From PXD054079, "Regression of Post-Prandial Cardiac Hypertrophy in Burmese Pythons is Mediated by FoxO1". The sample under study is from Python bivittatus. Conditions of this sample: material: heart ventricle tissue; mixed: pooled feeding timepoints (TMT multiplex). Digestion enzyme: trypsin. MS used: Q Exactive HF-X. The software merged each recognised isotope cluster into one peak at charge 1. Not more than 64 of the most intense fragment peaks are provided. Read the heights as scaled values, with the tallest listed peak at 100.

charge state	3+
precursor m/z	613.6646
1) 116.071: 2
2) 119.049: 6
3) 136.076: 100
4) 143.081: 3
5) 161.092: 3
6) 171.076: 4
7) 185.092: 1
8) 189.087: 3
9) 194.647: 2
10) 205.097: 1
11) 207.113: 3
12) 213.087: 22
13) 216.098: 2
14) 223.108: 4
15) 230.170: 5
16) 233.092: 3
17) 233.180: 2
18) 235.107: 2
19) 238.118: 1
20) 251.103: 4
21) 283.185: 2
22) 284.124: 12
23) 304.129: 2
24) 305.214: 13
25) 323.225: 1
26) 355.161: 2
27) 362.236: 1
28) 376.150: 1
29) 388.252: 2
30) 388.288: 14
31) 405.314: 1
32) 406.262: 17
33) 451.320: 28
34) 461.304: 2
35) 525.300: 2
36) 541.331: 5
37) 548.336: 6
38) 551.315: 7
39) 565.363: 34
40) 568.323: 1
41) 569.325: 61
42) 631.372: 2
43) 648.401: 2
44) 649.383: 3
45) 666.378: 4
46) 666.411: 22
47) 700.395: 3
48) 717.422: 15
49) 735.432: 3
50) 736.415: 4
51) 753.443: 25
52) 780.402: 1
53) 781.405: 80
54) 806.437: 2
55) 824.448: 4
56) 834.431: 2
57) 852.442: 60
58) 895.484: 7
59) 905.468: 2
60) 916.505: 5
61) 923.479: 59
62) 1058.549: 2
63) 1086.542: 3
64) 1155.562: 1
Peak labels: {"y1+ +K(tmtpro)": 451.32, "y2+ +N": 565.36, "y2++": 283.19, "y3+ +T": 666.41, "y4+ +S": 753.44, "y5+ +Y": 916.51, "b1+ +(tmtpro)-T": 406.26, "b2+ +Y": 569.33, "b3+ +P": 666.38, "b4+ +D": 781.41, "b5+ +A": 852.44, "b6+ +A": 923.48, "b7+ +Y": 1086.54, "y2-NH3+": 548.34, "y3-H2O+": 648.40, "y3-NH3+": 649.38, "y4-H2O+": 735.43, "y4-NH3+": 736.42, "b2-H2O+": 551.32, "b5-H2O+": 834.43, "b6-H2O+": 905.47, "b8-H2O+": 1155.56, "a2+": 541.33, "a5+": 824.45, "a6+": 895.48, "a7+": 1058.55, "internal-AA": 143.08, "internal-ST-CO": 161.09, "internal-ST-H2O": 171.08, "internal-PD-CO": 185.09, "internal-ST": 189.09, "internal-AY-CO": 207.11, "internal-PD": 213.09, "internal-TN": 216.10, "internal-YS-CO": 223.11, "internal-YS-H2O": 233.09, "internal-AY": 235.11, "internal-YS": 251.10, "internal-PDA": 284.12, "internal-PDAA": 355.16, "internal-YPD": 376.15, "Imm-Y": 136.08, "whole tag": 305.21}
Best match: (tmtpro)-TYPDAAYSTNK(tmtpro) (99%)
Modifications: a TMTpro tag on the N-terminus and a TMTpro tag on K11; Elemental formula: C70[13C]14H129N15[15N]4O26; Calculated mass: 1837.9707 Da; Mass error: +0.7 ppm; Matched intensity: 90%; Cleavages seen: 10 of 10; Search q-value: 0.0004; Source protein: Sorbin and SH3 domain-containing protein 2 isoform X1 (SORBS2, A0A9F5MUI1); Measured neutral mass: 1837.972 Da; Order not fixed by the main ion series: none